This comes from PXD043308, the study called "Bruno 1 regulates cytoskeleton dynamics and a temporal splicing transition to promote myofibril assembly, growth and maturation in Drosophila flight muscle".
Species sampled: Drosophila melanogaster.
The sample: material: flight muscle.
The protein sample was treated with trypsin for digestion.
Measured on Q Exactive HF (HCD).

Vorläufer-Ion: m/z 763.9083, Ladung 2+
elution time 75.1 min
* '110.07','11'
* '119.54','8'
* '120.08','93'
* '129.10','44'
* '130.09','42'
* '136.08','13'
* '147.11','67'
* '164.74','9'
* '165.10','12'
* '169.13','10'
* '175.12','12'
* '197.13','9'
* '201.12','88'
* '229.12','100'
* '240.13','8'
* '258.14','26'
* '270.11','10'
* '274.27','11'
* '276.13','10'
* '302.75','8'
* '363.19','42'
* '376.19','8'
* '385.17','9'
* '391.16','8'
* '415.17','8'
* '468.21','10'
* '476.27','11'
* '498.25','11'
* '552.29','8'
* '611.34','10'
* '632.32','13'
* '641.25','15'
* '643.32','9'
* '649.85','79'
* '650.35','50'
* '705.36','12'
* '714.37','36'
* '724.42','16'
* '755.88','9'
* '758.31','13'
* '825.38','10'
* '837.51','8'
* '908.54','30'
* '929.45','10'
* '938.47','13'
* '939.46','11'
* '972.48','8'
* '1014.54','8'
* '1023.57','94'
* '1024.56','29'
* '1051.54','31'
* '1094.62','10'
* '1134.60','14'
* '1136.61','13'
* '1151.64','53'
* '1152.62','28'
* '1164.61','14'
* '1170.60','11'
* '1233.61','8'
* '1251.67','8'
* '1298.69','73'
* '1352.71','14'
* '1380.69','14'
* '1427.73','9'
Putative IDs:
1. VEFQDALLLLSEK + a sodium ion in place of a proton (+21.982 Da) (site open) - probable
Precursor neutral mass: 1525.802 Da
Identified fragments: F immonium 120.08, y1-H2O+ 129.10, y1-NH3+ 130.09, y1+ 147.11, a2+ 201.12, b2+ 229.12, y2-H2O+ 258.14, y3+ 363.19, b3+ 376.19, y4+ 476.27, b5+ 641.25, y11++ 649.85, y12-H2O++ 705.36, y12++ 714.37, b7+ 825.38, b8+ 938.47, y9+ 1023.57, b9+ 1051.54, y10-NH3+ 1134.60, y10+ 1151.64, b10+ 1164.61, b11+ 1251.67, y11+ 1298.69, a12+ 1352.71, b12+ 1380.69, y12+ 1427.73